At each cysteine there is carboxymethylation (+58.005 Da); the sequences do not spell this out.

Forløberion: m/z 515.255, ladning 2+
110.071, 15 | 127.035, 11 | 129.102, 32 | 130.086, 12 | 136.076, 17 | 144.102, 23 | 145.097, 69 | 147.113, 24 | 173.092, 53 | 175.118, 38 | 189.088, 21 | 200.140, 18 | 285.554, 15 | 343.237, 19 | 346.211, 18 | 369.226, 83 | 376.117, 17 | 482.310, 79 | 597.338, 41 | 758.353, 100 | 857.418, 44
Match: TAVCDIPPR 0.99
Mods: only the fixed ones
Calculated monoisotopic mass: 1028.4961 Da
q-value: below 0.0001
Order not fixed by the main ion series: T1-A2, V3-C4
Assignments: 758.35 (b7); 369.23 (y3); 482.31 (y4); 145.10 (a2); 173.09 (b2); 857.42 (y7); 597.34 (y5); 175.12 (y1); 376.12 (internal VCD)

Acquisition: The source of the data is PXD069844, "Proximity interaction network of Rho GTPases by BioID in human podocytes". Taxonomy: Homo sapiens. The digestion used trypsin. Analysis was carried out on Orbitrap Fusion.